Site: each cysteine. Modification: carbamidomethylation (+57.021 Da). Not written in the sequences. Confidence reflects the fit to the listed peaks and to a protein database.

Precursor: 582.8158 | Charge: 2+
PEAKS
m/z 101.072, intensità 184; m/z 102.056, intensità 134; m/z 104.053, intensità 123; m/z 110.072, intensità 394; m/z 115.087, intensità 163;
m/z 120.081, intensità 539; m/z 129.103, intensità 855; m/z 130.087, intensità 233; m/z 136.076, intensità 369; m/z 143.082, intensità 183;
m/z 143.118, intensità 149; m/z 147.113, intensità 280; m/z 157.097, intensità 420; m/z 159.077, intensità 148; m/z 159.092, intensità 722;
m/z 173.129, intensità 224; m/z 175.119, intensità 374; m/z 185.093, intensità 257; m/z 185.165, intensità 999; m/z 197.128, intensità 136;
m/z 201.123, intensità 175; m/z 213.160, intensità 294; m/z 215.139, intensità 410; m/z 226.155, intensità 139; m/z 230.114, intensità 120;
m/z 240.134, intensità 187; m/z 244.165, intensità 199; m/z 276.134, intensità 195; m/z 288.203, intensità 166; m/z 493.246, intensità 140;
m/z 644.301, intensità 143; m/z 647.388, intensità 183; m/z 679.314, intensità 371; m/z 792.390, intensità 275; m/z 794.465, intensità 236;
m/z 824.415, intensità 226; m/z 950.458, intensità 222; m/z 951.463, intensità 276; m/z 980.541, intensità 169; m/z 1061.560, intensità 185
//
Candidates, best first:
  SPWFFQKPK, probability 99%
Chemical formula: C59H81N13O12 | Theoretical neutral mass: 1163.6128 Da | Explained intensity: 39% | Backbone bonds with an ion: 5 of 8 | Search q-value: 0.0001 | Source protein: Constitutive coactivator of peroxisome proliferator-activated receptor gamma (FAM120B, Q96EK7) | Protein positions: 311-319 | Organism: Homo sapiens | Observed mass: 1163.617 Da | Residues the ladder does not order: S1-P2, F5-K7
Fragment annotation:
101.072	Q immonium
120.081	F immonium
129.103	y1-H2O
130.087	y1-NH3
147.113	y1
157.097	a2
159.092	W immonium
185.093	b2
226.155	y2-H2O
244.165	y2
647.388	y5
794.465	y6
980.541	y7

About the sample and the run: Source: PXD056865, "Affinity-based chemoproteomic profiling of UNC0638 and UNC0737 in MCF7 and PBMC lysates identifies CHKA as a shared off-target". Sample: Homo sapiens. The sample: strain: MCF7; material: whole cell lysate; extract: affinity pull-down on immobilised UNC0965 (biotinylated UNC0638). The protease used was trypsin. The instrument was Q Exactive. The software merged each recognised isotope cluster into one peak at charge 1.